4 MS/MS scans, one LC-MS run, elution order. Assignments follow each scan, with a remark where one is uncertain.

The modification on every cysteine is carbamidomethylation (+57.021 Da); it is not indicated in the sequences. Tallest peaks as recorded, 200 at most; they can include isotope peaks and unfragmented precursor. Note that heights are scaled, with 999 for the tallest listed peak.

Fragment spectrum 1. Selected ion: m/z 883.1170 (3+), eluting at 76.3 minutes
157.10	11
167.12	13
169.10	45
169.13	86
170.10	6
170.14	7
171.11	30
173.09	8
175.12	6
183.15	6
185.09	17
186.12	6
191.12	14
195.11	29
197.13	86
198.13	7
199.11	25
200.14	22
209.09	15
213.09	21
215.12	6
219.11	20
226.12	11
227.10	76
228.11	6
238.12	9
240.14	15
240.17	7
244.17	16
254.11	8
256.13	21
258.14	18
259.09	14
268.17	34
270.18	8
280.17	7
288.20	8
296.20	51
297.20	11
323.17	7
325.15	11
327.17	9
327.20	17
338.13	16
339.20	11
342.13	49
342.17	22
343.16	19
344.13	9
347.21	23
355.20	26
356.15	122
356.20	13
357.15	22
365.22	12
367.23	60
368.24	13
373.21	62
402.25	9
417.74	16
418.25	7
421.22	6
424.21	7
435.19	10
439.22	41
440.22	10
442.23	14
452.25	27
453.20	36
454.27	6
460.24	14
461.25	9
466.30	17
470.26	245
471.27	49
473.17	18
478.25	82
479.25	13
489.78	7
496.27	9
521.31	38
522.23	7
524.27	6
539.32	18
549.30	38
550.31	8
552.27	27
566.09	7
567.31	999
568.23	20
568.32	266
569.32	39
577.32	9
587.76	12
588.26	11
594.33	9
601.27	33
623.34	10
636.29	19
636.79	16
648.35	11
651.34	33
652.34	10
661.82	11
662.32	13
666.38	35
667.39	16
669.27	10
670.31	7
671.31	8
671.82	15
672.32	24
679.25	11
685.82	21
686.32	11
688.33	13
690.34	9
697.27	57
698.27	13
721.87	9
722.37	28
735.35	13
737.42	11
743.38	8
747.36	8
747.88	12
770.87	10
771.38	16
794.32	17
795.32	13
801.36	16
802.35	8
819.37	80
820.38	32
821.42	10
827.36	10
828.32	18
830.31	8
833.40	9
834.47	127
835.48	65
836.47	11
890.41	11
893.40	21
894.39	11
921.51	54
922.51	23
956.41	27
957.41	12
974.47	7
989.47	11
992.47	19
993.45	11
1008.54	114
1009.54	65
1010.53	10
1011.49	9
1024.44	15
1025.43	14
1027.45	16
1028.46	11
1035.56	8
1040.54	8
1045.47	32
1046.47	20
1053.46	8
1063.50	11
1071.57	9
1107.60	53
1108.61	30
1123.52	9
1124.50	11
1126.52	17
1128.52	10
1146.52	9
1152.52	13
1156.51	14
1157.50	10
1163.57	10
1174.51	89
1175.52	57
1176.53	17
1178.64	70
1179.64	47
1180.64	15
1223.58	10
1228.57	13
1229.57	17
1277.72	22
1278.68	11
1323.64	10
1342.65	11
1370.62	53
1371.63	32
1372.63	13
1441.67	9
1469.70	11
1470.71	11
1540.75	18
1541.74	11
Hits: {"FAKMPDEPEEPVVAVSSPAVPPPT[Formyl]K": "strong"}
Mods: formylation on T24
Monoisotopic mass: 2646.3251 Da
Precursor mass error: +1.5 ppm
Explained intensity: 80%
Bond coverage: 18 of 24
From protein: Bromodomain-containing protein 4 (BRD4, O60885)
Location: 454-478
Species: Homo sapiens
Order not fixed by the main ion series: F1-A2, P5-E7, P8-E9, P23-K25
Ion assignments: 567.31 [y(5)] | 568.32 [y(5) isotope] | 470.26 [y(4)] | 834.47 [y(8)] | 356.15 [internal-EPE] | 1008.54 [y(10)] | 1174.51 [b(10)] | 169.13 [internal-PV-CO] | 197.13 [internal-PV] | 478.25 [b(4)] | 819.37 [b(7)] | 227.10 [internal-EP] | 1178.64 [y(12)] | 835.48 [y(8) isotope] | 1009.54 [y(10) isotope] | 373.21 [y(3)] | 367.23 [internal-PVVA] | 697.27 [internal-PDEPEE] | 1175.52 [b(10) isotope] | 921.51 [y(9)] | 1370.62 [b(12)] | 1107.60 [y(11)] | 296.20 [internal-PVV] | 471.27 [y(4) isotope] | 342.13 [internal-PDE] | 1179.64 [y(12) isotope] | 169.10 [internal-PA] | 569.32 [y(5) 2nd isotope] | 549.30 [y(5)-H2O] | 453.20 [internal-PEEP] | 666.38 [y(6)] | 268.17 [internal-PAV] | 651.34 [internal-PEEPVV] | 820.38 [b(7) isotope] | 1045.47 [b(9)] | 1371.63 [b(12) isotope] | 1108.61 [y(11) isotope] | 171.11 [internal-VA] | 195.11 [internal-PP] | 552.27 [internal-PEEPV] | 452.25 [y(4)-H2O] | 355.20 [y(3)-H2O] | 199.11 [internal-EP-CO] | 672.32 [b(6)-H2O] | 347.21 [b(3)] | 922.51 [y(9) isotope] | 200.14 [internal-AK] | 1277.72 [y(13)] | 357.15 [internal-EPE isotope] | 213.09 [internal-PD] | 256.13 [internal-SPA] | 685.82 [b(12)^2+] | 568.23 [internal-PDEPE] | 219.11 [b(2)] | 1046.47 [b(9) isotope] | 343.16 [internal-SSPA] | 636.29 [b(11)^2+] | 258.14 [y(2)-H2O] | 1540.75 [b(14)] | 473.17 [internal-MPDE] | 1176.53 [b(10) 2nd isotope] | 185.09 [internal-SP] | 466.30 [internal-PVVAV] | 801.36 [b(7)-H2O] | 417.74 [y(8)^2+] | 1027.45 [b(9)-H2O] | 636.79 [b(11)^2+ isotope] | 338.13 [internal-EPE-H2O] | 667.39 [y(6) isotope] | 1180.64 [y(12) 2nd isotope] | 209.09 [internal-EP-H2O] | 460.24 [b(4)-H2O] | 191.12 [a(2)] | 1156.51 [b(10)-H2O] | 259.09 [internal-EE] | 479.25 [b(4) isotope] | 368.24 [internal-PVVA isotope] | 167.12 [internal-PP-CO] | 698.27 [internal-PDEPEE isotope] | 1372.63 [b(12) 2nd isotope] | 735.35 [b(13)^2+] | 365.22 [internal-PAVP] | 587.76 [b(10)^2+] | 737.42 [y(7)] | 157.10 [internal-SP-CO] | 1469.70 [b(13)] | 297.20 [internal-PVV isotope] | 1028.46 [b(9)-H2O isotope] | 588.26 [b(10)^2+ isotope] | 1470.71 [b(13) isotope] | 686.32 [b(12)^2+ isotope] | 652.34 [internal-PEEPVV isotope] | 1157.50 [b(10)-H2O isotope] | 770.87 [b(14)^2+] | 238.12 [internal-SPA-H2O] | 1146.52 [a(10)] | 550.31 [y(5)-H2O isotope] | 802.35 [b(7)-NH3] | 270.18 [internal-VVA] | 418.25 [y(8)^2+ isotope] | 198.13 [internal-PV isotope] | 170.14 [internal-PV-CO isotope] | 228.11 [internal-EP isotope] | 170.10 [internal-PA isotope]

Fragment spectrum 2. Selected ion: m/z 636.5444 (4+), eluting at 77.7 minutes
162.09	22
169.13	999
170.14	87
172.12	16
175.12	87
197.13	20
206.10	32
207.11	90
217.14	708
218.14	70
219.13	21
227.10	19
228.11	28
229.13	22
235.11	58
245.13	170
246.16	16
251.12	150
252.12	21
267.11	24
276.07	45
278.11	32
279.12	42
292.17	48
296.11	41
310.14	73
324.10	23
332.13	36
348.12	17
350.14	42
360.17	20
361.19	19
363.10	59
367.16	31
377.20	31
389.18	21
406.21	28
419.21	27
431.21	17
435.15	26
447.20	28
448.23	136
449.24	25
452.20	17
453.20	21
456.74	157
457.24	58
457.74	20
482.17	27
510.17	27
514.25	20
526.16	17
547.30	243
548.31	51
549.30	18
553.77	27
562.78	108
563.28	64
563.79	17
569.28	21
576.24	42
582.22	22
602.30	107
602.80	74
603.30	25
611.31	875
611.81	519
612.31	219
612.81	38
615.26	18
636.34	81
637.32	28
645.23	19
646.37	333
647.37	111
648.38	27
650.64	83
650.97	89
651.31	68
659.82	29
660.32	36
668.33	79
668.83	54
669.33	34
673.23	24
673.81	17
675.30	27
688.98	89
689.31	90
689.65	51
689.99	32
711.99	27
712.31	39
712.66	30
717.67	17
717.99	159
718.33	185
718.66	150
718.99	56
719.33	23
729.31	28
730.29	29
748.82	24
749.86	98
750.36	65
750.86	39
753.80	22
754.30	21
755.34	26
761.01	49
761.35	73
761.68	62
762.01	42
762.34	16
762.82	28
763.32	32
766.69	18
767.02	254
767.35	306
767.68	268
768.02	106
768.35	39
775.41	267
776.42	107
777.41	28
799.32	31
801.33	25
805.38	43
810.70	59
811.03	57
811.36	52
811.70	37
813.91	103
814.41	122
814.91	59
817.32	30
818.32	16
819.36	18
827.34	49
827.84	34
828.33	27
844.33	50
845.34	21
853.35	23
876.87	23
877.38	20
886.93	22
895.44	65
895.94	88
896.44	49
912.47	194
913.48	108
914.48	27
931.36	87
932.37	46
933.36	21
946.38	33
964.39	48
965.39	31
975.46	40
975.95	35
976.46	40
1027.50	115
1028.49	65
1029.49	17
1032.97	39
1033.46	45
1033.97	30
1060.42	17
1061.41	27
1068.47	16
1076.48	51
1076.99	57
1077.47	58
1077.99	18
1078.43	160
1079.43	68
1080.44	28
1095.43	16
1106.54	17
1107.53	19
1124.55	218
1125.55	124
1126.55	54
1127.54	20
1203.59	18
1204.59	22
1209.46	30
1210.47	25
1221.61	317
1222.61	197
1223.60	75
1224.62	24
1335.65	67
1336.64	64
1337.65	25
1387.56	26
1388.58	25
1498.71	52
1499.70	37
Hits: {"LMFSN[Deamidated]CYKYNPPDHEVVAMAR": "very strong"}
Mods: deamidation on N5
Monoisotopic mass: 2542.1443 Da
Precursor mass error: +1.6 ppm
Explained intensity: 75%
Bond coverage: 20 of 20
Order not fixed by the main ion series: none
Ion assignments: 611.31 [y(11)^2+] | 217.14 [a(2)] | 611.81 [y(11)^2+ isotope] | 646.37 [y(6)] | 1221.61 [y(11)] | 767.35 [y(19)^3+ isotope] | 767.68 [y(19)^3+ 2nd isotope] | 775.41 [y(7)] | 767.02 [y(19)^3+] | 547.30 [y(5)] | 612.31 [y(11)^2+ 2nd isotope] | 1124.55 [y(10)] | 1222.61 [y(11) isotope] | 912.47 [y(8)] | 718.33 [y(18)^3+ isotope] | 245.13 [b(2)] | 717.99 [y(18)^3+] | 456.74 [y(8)^2+] | 251.12 [internal-MF-CO] | 718.66 [y(18)^3+ 2nd isotope] | 448.23 [y(4)] | 1125.55 [y(10) isotope] | 814.41 [y(14)^2+ isotope] | 1027.50 [y(9)] | 647.37 [y(6) isotope] | 562.78 [y(10)^2+] | 913.48 [y(8) isotope] | 776.42 [y(7) isotope] | 602.30 [y(11)-H2O^2+] | 768.02 [y(19)^3+ 3rd isotope] | 813.91 [y(14)^2+] | 749.86 [y(13)^2+] | 689.31 [y(17)^3+ isotope] | 207.11 [internal-FS-CO] | 650.97 [y(16)^3+ isotope] | 688.98 [y(17)^3+] | 895.94 [y(15)^2+ isotope] | 175.12 [y(1)] | 650.64 [y(16)^3+] | 668.33 [y(12)^2+] | 1223.60 [y(11) 2nd isotope] | 602.80 [y(11)-H2O^2+ isotope] | 310.14 [internal-PPD] | 218.14 [a(2) isotope] | 651.31 [y(16)^3+ 2nd isotope] | 1335.65 [y(12)] | 895.44 [y(15)^2+] | 750.36 [y(13)^2+ isotope] | 563.28 [y(10)^2+ isotope] | 1336.64 [y(12) isotope] | 814.91 [y(14)^2+ 2nd isotope] | 810.70 [y(20)^3+] | 363.10 [internal-SN[Deamidated]C] | 457.24 [y(8)^2+ isotope] | 235.11 [internal-FS] | 811.03 [y(20)^3+ isotope] | 1076.99 [y(18)^2+ isotope] | 718.99 [y(18)^3+ 3rd isotope] | 1126.55 [y(10) 2nd isotope] | 668.83 [y(12)^2+ isotope] | 811.36 [y(20)^3+ 2nd isotope] | 1498.71 [y(13)] | 548.31 [y(5) isotope] | 689.65 [y(17)^3+ 2nd isotope] | 1076.48 [y(18)^2+] | 896.44 [y(15)^2+ 2nd isotope] | 292.17 [internal-YK] | 1033.46 [y(17)^2+ isotope] | 276.07 [internal-N[Deamidated]C] | 576.24 [internal-PPDHE] | 279.12 [internal-MF] | 296.11 [internal-CY-CO] | 976.46 [y(16)^2+ 2nd isotope] | 975.46 [y(16)^2+] | 1032.97 [y(17)^2+] | 750.86 [y(13)^2+ 2nd isotope] | 612.81 [y(11)^2+ 3rd isotope] | 1499.70 [y(13) isotope] | 811.70 [y(20)^3+ 3rd isotope] | 660.32 [y(12)-NH3^2+ isotope] | 975.95 [y(16)^2+ isotope] | 669.33 [y(12)^2+ 2nd isotope] | 278.11 [internal-YN] | 689.99 [y(17)^3+ 3rd isotope] | 377.20 [y(3)] | 1033.97 [y(17)^2+ 2nd isotope] | 659.82 [y(12)-NH3^2+] | 777.41 [y(7) 2nd isotope] | 447.20 [internal-PPDH] | 406.21 [internal-KYN] | 553.77 [y(10)-H2O^2+] | 648.38 [y(6) 2nd isotope] | 914.48 [y(8) 2nd isotope] | 510.17 [internal-FSN[Deamidated]C] | 603.30 [y(11)-H2O^2+ 2nd isotope] | 449.24 [y(4) isotope] | 1337.65 [y(12) 2nd isotope] | 1224.62 [y(11) 3rd isotope] | 267.11 [internal-HE] | 324.10 [internal-CY] | 229.13 [y(2)-NH3] | 1204.59 [y(11)-H2O isotope] | 886.93 [y(15)-NH3^2+] | 252.12 [internal-MF-CO isotope] | 569.28 [internal-YKYN] | 514.25 [y(9)^2+] | 360.17 [y(3)-NH3] | 457.74 [y(8)^2+ 2nd isotope] | 1107.53 [y(10)-NH3] | 549.30 [y(5) 2nd isotope] | 1203.59 [y(11)-H2O] | 615.26 [internal-CYKY] | 431.21 [y(4)-NH3] | 452.20 [internal-CYK] | 526.16 [internal-SN[Deamidated]CY] | 563.79 [y(10)^2+ 2nd isotope] | 1106.54 [y(10)-H2O] | 246.16 [y(2)]

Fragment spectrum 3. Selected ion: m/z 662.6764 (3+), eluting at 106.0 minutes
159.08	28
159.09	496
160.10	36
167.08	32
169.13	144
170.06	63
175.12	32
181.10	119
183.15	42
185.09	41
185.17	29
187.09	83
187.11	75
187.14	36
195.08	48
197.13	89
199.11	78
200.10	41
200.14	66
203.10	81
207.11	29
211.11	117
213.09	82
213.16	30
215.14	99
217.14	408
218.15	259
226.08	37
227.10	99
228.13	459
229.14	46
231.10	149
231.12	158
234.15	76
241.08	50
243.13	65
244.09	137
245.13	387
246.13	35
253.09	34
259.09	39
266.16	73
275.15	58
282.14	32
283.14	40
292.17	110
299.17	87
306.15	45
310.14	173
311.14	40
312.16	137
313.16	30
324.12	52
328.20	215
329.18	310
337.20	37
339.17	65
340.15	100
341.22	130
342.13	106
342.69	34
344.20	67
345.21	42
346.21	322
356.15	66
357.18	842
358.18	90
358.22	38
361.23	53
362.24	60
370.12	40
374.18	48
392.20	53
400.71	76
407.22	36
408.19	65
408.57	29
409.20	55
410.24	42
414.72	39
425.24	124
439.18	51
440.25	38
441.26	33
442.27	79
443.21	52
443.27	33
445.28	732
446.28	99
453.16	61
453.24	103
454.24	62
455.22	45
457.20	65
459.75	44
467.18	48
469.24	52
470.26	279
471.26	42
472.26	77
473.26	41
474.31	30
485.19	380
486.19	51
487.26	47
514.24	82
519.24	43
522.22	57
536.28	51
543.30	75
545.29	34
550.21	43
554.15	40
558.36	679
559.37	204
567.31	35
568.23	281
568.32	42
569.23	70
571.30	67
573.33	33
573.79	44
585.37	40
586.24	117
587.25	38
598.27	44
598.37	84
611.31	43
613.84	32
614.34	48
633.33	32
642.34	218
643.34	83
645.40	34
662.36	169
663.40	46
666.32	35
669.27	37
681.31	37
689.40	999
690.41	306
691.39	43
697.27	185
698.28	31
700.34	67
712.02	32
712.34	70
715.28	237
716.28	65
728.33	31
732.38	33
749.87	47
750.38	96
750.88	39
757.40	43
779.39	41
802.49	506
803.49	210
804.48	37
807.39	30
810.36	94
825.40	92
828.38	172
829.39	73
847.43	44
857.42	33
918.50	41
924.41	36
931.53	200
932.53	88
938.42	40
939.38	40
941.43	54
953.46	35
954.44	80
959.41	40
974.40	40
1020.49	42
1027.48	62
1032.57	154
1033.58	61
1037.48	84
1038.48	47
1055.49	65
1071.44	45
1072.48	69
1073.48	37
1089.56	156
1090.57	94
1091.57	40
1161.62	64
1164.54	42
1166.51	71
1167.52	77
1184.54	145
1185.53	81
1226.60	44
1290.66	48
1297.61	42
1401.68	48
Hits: {"INELPT[Formyl]EETEIMIVQAK": "strong"}
Mods: formylation on T6
Monoisotopic mass: 1985.0027 Da
Precursor mass error: +2.3 ppm
Explained intensity: 59%
Bond coverage: 14 of 16
From protein: Bromodomain-containing protein 4 (BRD4, O60885)
Location: 161-177
Species: Homo sapiens
Order not fixed by the main ion series: I1-N2, A16-K17
Ion assignments: 689.40 [y(6)] | 357.18 [b(3)] | 445.28 [y(4)] | 558.36 [y(5)] | 802.49 [y(7)] | 228.13 [b(2)] | 217.14 [internal-IM-CO] | 245.13 [internal-IM] | 485.19 [internal-PT[Formyl]EE] | 346.21 [y(3)] | 329.18 [a(3)] | 690.41 [y(6) isotope] | 470.26 [b(4)] | 218.15 [y(2)] | 715.28 [internal-PT[Formyl]EETE] | 328.20 [y(3)-H2O] | 803.49 [y(7) isotope] | 559.37 [y(5) isotope] | 931.53 [y(8)] | 1032.57 [y(9)] | 231.10 [internal-ET] | 1184.54 [b(10)] | 244.09 [internal-NE] | 341.22 [internal-IVQ] | 211.11 [b(2)-NH3] | 586.24 [internal-PT[Formyl]EET] | 453.24 [b(4)-NH3] | 340.15 [b(3)-NH3] | 215.14 [internal-EL-CO] | 227.10 [internal-PT[Formyl]] | 446.28 [y(4) isotope] | 825.40 [b(7)] | 358.18 [b(3) isotope] | 932.53 [y(8) isotope] | 299.17 [internal-VQA] | 1037.48 [b(9)-H2O] | 213.09 [internal-ET-H2O] | 203.10 [internal-ET-CO] | 954.44 [b(8)] | 442.27 [a(4)] | 199.11 [internal-PT[Formyl]-CO] | 472.26 [internal-MIVQ] | 1167.52 [b(10)-NH3] | 1166.51 [b(10)-H2O] | 344.20 [internal-MIV] | 356.15 [internal-PT[Formyl]E] | 200.14 [a(2)] | 1055.49 [b(9)] | 243.13 [internal-EL] | 716.28 [internal-PT[Formyl]EETE isotope] | 339.17 [b(3)-H2O] | 1161.62 [y(10)] | 454.24 [b(4)-NH3 isotope] | 486.19 [internal-PT[Formyl]EE isotope] | 241.08 [internal-T[Formyl]E-H2O] | 1290.66 [y(11)] | 1038.48 [b(9)-H2O isotope] | 487.26 [internal-EIMI] | 749.87 [y(13)-H2O^2+] | 229.14 [b(2) isotope] | 471.26 [b(4) isotope] | 1297.61 [b(11)] | 200.10 [internal-QA] | 473.26 [internal-MIVQ isotope] | 259.09 [internal-T[Formyl]E] | 226.08 [internal-NE-H2O] | 246.13 [internal-IM isotope] | 567.31 [b(5)] | 443.27 [a(4) isotope] | 807.39 [b(7)-H2O] | 213.16 [internal-IV] | 185.17 [internal-IV-CO]

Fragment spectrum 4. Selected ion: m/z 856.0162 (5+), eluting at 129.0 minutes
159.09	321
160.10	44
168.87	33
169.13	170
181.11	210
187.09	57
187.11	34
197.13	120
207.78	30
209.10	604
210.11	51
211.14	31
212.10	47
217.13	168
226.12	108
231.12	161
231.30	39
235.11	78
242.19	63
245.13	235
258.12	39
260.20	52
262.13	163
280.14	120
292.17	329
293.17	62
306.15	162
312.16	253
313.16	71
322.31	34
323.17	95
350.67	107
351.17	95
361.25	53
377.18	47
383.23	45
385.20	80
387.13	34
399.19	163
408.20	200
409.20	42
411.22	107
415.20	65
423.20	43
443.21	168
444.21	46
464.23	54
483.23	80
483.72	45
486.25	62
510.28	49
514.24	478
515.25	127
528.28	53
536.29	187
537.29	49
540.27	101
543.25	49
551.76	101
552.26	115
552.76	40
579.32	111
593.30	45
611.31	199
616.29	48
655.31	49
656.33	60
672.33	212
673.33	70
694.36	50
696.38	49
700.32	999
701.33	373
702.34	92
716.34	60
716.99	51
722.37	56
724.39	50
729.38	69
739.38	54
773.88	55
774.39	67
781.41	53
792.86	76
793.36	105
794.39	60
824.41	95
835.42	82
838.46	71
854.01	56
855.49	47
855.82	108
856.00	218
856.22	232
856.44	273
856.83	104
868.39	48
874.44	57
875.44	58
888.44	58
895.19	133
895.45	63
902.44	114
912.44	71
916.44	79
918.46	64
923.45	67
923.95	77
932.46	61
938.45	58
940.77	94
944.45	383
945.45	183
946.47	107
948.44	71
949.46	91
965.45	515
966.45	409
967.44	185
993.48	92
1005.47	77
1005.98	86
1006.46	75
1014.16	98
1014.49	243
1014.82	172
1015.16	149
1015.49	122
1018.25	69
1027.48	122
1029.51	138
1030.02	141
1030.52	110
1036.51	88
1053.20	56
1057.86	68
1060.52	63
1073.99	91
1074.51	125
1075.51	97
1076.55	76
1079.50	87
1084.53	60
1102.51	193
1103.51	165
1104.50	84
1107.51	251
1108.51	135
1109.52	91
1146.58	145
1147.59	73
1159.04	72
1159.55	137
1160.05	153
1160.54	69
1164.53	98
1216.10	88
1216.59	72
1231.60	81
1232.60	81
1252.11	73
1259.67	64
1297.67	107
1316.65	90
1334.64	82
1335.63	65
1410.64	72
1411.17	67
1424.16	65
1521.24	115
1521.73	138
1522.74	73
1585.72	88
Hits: {"HAAYAWPFYKPVDVEALGLHDYCDIIKHPMDM[Oxidation]S[Formyl]TIK": "very weak", "HAAYAWPFYKPVDVEALGLHDYCDIIKHPM[Oxidation]DMS[Formyl]TIK": "very weak", "HAAYAWPFYKPVDVEALGLHDYCDIIKHPMDM[Oxidation]ST[Formyl]IK": "very weak"}
The site of the modification is ambiguous.
Ion assignments under the best match: 700.32 [b(6)] | 209.10 [b(2)] | 514.24 [b(5)] | 944.45 [b(8)] | 701.33 [b(6) isotope] | 159.09 [immonium W] | 312.16 [y(5)^2+] | 1107.51 [b(9)] | 1014.49 [y(26)^3+] | 672.33 [a(6)] | 181.11 [a(2)] | 408.20 [internal-PFY] | 611.31 [internal-PVDVEA] | 536.29 [internal-PFYK] | 945.45 [b(8) isotope] | 1014.82 [y(26)^3+ isotope] | 443.21 [b(4)] | 262.13 [b(3)-H2O] | 399.19 [b(7)^2+] | 306.15 [internal-AAY] | 1160.05 [y(19)^2+ isotope] | 1015.16 [y(26)^3+ 2nd isotope] | 1521.73 [y(26)^2+ isotope] | 1159.55 [y(19)^2+] | 1108.51 [b(9) isotope] | 515.25 [b(5) isotope] | 280.14 [b(3)] | 552.26 [y(9)^2+] | 1521.24 [y(26)^2+] | 902.44 [y(8)-CH4SO] | 350.67 [b(6)^2+] | 540.27 [internal-PVDVE] | 351.17 [b(6)^2+ isotope] | 702.34 [b(6) 2nd isotope] | 1109.52 [b(9) 2nd isotope] | 1216.10 [y(20)^2+] | 916.44 [y(15)-CH4SO^2+] | 923.95 [b(16)^2+ isotope] | 1216.59 [y(20)^2+ isotope] | 948.44 [y(15)^2+] | 673.33 [a(6) isotope] | 729.38 [y(12)^2+] | 774.39 [b(13)^2+ isotope] | 923.45 [b(16)^2+] | 242.19 [y(2)-H2O] | 486.25 [a(5)] | 794.39 [b(21)^3+] | 773.88 [b(13)^2+] | 361.25 [y(3)] | 260.20 [y(2)] | 210.11 [b(2) isotope] | 537.29 [internal-PFYK isotope] | 543.25 [y(9)-H2O^2+] | 616.29 [y(10)^2+] | 377.18 [internal-AAYA] | 444.21 [b(4) isotope] | 160.10 [immonium W isotope] | 423.20 [internal-GLHD] | 409.20 [internal-PFY isotope] | 552.76 [y(9)^2+ isotope]

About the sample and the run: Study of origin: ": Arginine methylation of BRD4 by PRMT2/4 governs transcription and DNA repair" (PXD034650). The sample was taken from Homo sapiens. Sample details: strain: HEK293T; material: Myc-BRD4 immunoprecipitate gel band; genotype: overexpression of Myc-BRD4. Enzymatic digestion was performed using trypsin. Instrument = Orbitrap Fusion Lumos; fragmentation = HCD.